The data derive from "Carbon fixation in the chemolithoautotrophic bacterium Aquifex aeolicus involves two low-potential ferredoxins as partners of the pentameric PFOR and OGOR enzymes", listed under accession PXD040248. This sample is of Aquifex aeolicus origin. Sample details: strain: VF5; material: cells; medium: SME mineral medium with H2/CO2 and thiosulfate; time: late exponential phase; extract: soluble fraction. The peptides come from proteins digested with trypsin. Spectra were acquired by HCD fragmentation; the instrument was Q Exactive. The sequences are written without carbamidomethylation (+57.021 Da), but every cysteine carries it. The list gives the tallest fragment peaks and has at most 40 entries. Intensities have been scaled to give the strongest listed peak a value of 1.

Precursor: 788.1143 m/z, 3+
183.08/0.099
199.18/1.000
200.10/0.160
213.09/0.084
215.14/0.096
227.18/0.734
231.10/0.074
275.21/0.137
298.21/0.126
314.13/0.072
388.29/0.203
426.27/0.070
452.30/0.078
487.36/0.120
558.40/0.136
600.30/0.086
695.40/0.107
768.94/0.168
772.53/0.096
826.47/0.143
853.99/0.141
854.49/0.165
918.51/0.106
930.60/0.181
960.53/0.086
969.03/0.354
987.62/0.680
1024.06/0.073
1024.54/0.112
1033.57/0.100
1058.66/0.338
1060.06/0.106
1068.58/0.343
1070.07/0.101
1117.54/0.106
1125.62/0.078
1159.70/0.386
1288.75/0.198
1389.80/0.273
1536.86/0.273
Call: LLAQTEGIFTETAGGTTIAVLKK
Assignment confidence: 99%
Chemical formula: C106H180N26O34
Monoisotopic mass: 2361.3155 Da
Intensity explained: 91%
Bond coverage: 17 of 22
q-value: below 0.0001
Species: Aquifex aeolicus
Precursor neutral mass: 2361.321 Da
Order not fixed by the main ion series: G7-I8, G15-T16, T17-I18
What each peak is: {"199.18": "a2", "227.18": "b2", "987.62": "y10", "1159.70": "y12", "969.03": "y19²⁺", "1068.58": "y21²⁺", "1058.66": "y11", "1389.80": "y14", "1536.86": "y15", "388.29": "y3", "1288.75": "y13", "930.60": "y9", "768.94": "y15²⁺", "854.49": "y17²⁺ iso1", "200.10": "int. AQ", "826.47": "b8", "853.99": "y17²⁺", "275.21": "y2", "558.40": "y5", "298.21": "b3", "487.36": "y4", "1024.54": "y20-NH3²⁺", "695.40": "y14²⁺", "1060.06": "y21-NH3²⁺", "918.51": "y18²⁺", "772.53": "y7", "215.14": "int. TI", "960.53": "y19-NH3²⁺", "213.09": "int. TE-H2O", "231.10": "int. TE", "1024.06": "y20-H2O²⁺", "426.27": "b4"}